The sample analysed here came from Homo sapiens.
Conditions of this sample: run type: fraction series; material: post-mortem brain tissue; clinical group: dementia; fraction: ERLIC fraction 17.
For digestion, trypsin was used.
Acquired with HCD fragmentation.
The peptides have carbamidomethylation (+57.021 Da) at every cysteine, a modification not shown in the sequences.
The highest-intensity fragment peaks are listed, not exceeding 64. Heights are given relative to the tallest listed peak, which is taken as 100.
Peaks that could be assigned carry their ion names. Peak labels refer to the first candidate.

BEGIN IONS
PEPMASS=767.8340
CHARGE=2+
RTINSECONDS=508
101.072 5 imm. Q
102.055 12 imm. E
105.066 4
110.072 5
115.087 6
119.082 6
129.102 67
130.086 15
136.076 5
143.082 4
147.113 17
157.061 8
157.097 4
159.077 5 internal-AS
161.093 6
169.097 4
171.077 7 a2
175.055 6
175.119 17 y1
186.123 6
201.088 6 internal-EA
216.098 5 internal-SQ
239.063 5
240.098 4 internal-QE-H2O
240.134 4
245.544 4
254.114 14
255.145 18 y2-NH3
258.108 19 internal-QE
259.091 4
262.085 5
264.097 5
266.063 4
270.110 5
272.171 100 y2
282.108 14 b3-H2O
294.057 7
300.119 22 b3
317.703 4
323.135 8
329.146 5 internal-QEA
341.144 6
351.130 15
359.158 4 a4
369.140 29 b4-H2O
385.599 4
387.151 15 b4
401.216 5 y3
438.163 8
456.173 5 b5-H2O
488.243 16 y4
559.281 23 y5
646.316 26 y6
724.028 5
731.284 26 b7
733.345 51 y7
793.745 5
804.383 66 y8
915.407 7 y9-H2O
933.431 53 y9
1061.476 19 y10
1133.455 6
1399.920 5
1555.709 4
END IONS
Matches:
  [Gln->pyro-Glu]-QSTSSQEASSASEPR (confidence 99%)
Chemical formula: C59H95N19O29; Monoisotopic mass: 1533.6543 Da; Precursor mass error: -0.6 ppm; Explained intensity: 67%; Protein: Protein cordon-bleu (COBL, O75128); Protein positions: 999-1013; Residues the ladder does not order: Q1-T3